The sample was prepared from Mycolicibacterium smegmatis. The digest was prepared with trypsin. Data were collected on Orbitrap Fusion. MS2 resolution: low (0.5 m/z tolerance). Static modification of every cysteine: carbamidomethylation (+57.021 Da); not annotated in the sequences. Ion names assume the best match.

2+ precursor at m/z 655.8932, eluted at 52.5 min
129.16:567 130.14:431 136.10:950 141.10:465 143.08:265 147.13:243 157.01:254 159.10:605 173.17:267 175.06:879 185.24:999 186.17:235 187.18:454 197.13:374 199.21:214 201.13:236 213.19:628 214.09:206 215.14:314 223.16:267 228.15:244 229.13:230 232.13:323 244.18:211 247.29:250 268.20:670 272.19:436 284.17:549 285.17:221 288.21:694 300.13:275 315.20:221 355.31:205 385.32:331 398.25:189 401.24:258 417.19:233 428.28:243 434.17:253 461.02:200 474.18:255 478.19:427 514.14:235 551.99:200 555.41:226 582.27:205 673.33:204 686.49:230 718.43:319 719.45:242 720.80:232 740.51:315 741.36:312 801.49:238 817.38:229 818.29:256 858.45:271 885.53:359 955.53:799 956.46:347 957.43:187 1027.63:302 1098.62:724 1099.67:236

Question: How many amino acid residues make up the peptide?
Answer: 13 residues.

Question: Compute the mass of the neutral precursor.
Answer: Neutral mass = 2 × (m/z − 1.00728) = 1309.772 Da.

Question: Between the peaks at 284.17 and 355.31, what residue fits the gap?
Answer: Gap 71.14: alanine (A), residue mass 71.04.

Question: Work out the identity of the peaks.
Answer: 175.06 y1 +R, 288.21 y2 +L, 385.32 y3 +P, 555.41 y5 +GL, 885.53 y8 +TQT, 1027.63 y10 +AA, 1098.62 y11 +A, 213.19 b2 +LV, 284.17 b3 +A, 355.31 b4 +A, 157.01 y1-H2O, 185.24 a2, 398.25 a5, 1099.67 y11 13C

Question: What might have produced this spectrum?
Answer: {"LVAAATQTGLPLR": 0.99}